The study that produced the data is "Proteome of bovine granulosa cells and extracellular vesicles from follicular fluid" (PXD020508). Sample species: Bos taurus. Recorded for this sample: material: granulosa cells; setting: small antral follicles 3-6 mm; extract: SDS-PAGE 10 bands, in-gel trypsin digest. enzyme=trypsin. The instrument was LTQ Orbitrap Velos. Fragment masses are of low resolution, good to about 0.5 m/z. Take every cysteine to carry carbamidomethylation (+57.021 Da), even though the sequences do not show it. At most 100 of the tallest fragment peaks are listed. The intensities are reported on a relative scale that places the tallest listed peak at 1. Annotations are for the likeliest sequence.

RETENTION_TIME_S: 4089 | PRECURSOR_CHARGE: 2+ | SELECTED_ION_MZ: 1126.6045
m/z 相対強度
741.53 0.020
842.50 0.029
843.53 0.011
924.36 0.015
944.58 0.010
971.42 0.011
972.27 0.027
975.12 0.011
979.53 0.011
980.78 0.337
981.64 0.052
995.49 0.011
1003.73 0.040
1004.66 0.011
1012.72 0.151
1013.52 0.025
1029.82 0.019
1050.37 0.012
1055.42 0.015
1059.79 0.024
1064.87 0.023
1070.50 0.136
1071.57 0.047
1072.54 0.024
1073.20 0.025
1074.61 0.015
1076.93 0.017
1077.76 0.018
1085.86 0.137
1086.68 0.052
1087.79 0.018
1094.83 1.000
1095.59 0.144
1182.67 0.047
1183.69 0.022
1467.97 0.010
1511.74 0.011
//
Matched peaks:
y17-H2O^2 1003.73
y17^2 1012.72
b10 1070.50
b10 isotope 1071.57
y9 1182.67
y9 isotope 1183.69
Assignment: LDLAGRDLTDYLM[Oxidation]KILTER
Certainty: 90%
Molecular formula: C98H166N26O32S; Theoretical neutral mass: 2251.1882 Da; Matched intensity: 17%; Backbone bonds with an ion: 2 of 18; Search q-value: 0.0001; Measured neutral mass: 2251.194 Da; Residues the ladder does not order: L1-D2, L3-D10, Y11-R19